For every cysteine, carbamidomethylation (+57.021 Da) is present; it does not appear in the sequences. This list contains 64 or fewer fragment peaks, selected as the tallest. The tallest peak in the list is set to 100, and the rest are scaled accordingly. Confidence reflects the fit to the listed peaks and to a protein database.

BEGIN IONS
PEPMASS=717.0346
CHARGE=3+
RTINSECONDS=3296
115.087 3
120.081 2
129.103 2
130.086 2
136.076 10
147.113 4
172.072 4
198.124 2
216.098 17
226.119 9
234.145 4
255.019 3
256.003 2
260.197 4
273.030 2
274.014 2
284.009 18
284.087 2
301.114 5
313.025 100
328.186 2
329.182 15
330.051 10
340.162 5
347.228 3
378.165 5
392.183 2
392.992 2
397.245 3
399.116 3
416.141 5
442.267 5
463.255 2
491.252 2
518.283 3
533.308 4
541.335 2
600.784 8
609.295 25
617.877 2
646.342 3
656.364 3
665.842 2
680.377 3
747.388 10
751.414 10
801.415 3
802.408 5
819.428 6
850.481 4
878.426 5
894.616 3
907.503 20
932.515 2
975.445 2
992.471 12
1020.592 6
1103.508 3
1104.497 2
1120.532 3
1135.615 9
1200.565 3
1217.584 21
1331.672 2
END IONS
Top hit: TNLIVN(+0.98)YLPQNMTQEELK
Assignment confidence: 0.99
Mods: deamidation on N6
Chemical formula: C94H153N23O32S
Calculated mass: 2148.0773 Da
Precursor mass error: +2.2 ppm
Protein match: ELAV-like protein 2 (ELAVL2, Q12926)
Organism: Homo sapiens
Measured neutral mass: 2148.082 Da
Residues whose order the peaks leave open: T1-N2
Assignments:
147.11 y_1
260.20 y_2
518.28 y_4
646.34 y_5
747.39 y_6
878.43 y_7
992.47 y_8
1120.53 y_9
1217.58 y_10
609.30 y_10++
665.84 y_11++
216.10 b_2
329.18 b_3
442.27 b_4
541.34 b_5
656.36 b_6
819.43 b_7
932.52 b_8
129.10 y_1-H2O
130.09 y_1-NH3
975.45 y_8-NH3
1103.51 y_9-NH3
1200.57 y_10-NH3
600.78 y_10-NH3++
801.42 b_7-H2O
802.41 b_7-NH3
328.19 internal IVN(+0.98)
340.16 internal PQN
378.17 internal VN(+0.98)Y
392.18 internal N(+0.98)YL
491.25 internal IVN(+0.98)Y
136.08 imm Y

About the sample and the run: Source species: Homo sapiens. Enzyme used for proteolysis: trypsin. Fragmented using HCD.